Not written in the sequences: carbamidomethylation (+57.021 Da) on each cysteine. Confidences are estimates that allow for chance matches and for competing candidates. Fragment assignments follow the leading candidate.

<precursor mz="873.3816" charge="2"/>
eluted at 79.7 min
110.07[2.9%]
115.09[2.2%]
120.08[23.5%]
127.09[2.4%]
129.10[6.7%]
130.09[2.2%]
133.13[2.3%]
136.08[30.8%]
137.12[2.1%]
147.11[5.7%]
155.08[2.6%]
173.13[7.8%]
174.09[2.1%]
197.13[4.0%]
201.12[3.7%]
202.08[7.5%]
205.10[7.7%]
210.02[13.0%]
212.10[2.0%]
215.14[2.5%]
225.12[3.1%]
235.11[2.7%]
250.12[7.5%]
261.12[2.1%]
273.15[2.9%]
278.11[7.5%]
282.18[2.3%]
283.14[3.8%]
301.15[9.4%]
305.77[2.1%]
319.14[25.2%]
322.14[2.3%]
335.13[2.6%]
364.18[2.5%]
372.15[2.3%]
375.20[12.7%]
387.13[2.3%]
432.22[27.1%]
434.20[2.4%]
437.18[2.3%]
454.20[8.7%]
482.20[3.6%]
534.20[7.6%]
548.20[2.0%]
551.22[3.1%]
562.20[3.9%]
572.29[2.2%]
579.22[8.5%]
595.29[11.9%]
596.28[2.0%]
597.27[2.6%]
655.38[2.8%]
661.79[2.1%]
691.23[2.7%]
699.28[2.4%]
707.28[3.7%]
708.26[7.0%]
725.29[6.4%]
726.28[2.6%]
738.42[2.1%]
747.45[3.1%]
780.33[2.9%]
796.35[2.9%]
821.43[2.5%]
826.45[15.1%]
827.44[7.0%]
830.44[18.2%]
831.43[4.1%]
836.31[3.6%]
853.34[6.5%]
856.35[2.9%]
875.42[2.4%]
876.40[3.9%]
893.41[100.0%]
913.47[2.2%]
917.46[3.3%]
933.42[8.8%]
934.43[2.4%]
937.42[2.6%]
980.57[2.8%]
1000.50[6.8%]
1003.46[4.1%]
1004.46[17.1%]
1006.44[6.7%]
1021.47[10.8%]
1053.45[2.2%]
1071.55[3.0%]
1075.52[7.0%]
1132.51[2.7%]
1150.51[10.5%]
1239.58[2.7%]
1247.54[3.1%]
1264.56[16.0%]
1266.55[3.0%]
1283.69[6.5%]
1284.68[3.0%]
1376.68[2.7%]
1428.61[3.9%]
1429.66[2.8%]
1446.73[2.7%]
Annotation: [(147.11, "y1 +K"), (375.20, "y3 +PM"), (432.22, "y4 +G"), (595.29, "y5 +Y"), (893.41, "y8 +PSN"), (1021.47, "y9 +Q"), (1150.51, "y10 +Q[+0.9840]"), (1264.56, "y11 +N"), (205.10, "b2 +FG"), (319.14, "b3 +N"), (482.20, "b4 +Y"), (725.29, "b6 +NQ[+0.9840]"), (853.34, "b7 +Q"), (129.10, "y1-H2O"), (130.09, "y1-NH3"), (261.12, "y2-NH3"), (1003.46, "y9-H2O"), (1132.51, "y10-H2O"), (1247.54, "y11-NH3"), (579.22, "b5-NH3"), (707.28, "b6-H2O"), (708.26, "b6-NH3"), (836.31, "b7-NH3"), (454.20, "a4"), (127.09, "int. GP-CO"), (155.08, "int. GP"), (174.09, "int. SN-CO"), (202.08, "int. SN"), (250.12, "int. NY-CO"), (278.11, "int. NY"), (335.13, "int. GNY"), (120.08, "immonium F"), (136.08, "immonium Y")]
Best match: FGNYNQ[+0.9840]QPSNYGPMK
Confidence: near certain
Elemental formula: C77H108N20O25S
Monoisotopic mass: 1744.7515 Da
Precursor error: -1.6 ppm
Backbone bonds with an ion: 10 of 14
Measured neutral mass: 1744.749 Da

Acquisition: The sample analysed here came from Homo sapiens. Recorded for this sample: material: cultured cells; method: SILAC triplex (light, medium, heavy), Q Exactive HCD DDA; mixed cell types: embryonic stem cells, embryonic stem cell-derived MSC, bone marrow-derived MSC; extract: chromatin-bound protein fraction; fraction: 11. The method of fragmentation was HCD.